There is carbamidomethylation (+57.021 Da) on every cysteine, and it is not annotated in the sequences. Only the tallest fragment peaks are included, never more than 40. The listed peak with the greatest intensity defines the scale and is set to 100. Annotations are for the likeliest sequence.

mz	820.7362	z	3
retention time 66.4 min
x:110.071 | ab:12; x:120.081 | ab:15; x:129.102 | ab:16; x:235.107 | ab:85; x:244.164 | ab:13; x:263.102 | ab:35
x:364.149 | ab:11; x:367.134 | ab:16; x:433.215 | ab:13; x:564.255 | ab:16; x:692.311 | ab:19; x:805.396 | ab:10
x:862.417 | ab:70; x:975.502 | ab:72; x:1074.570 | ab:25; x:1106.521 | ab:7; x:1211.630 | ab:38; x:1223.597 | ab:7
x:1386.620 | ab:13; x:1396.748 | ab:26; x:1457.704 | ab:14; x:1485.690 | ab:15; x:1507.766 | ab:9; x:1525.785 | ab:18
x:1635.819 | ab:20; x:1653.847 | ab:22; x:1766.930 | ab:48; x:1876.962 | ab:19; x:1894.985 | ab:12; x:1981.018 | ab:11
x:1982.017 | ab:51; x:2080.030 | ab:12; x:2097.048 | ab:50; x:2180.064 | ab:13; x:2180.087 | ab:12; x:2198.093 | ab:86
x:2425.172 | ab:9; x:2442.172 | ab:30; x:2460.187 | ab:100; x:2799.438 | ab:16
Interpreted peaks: 433.215 (y4), 564.255 (y5 +M), 692.311 (y6 +Q), 805.396 (y7 +L), 862.417 (y8 +G), 975.502 (y9 +I), 1074.570 (y10 +V), 1211.630 (y11 +H), 1396.748 (y13 +GK), 1525.785 (y14 +E), 1653.847 (y15 +Q), 1766.930 (y16 +L), 1894.985 (y17 +Q), 1982.017 (y18 +S), 2097.048 (y19 +D), 2198.093 (y20 +T), 263.102 (b2 +DF), 364.149 (b3 +T), 1386.620 (b12), 1485.690 (b13 +V), 1507.766 (y14-H2O), 1876.962 (y17-H2O), 2080.030 (y19-NH3), 2180.087 (y20-H2O), 235.107 (a2), 1457.704 (a13), 2460.187 (prec), 110.071 (imm. H), 120.081 (imm. F)
First choice: DFTDSQLQEGKHVIGLQMGSNR
Reliability: 99%
Elemental formula: C103H166N32O36S | Calculated monoisotopic mass: 2459.1863 Da | Bonds covered: 16 of 21 | From protein: Transgelin (Tagln, P37804) | Protein's organism: Mus musculus | Precursor neutral mass: 2459.187 Da | Residues whose order the peaks leave open: D1-F2, G10-K11, G19-R22

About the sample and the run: Organism(s): Mus musculus. These are peptides measured without any protease digest. Spectra from Q Exactive.